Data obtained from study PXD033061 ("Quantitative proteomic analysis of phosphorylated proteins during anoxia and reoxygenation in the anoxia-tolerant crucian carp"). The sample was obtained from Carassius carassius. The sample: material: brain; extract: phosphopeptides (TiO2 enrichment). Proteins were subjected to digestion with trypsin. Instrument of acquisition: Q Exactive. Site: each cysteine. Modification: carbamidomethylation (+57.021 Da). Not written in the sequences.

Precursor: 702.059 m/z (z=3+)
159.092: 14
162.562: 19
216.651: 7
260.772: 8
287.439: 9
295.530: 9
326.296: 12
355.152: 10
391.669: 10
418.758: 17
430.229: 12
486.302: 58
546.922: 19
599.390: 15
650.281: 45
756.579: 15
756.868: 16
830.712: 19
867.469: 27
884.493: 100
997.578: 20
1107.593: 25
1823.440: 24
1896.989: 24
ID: LGQVSIHSVWLGNNITPLR (prob. 60%) or something else (prob. 40%)
Precursor neutral mass: 2103.155 Da
Peak annotations: 159.092 is W immonium; 486.302 is y4+; 599.390 is y5+; 867.469 is y8-NH3+; 884.493 is y8+; 997.578 is y9+; 1107.593 is b10+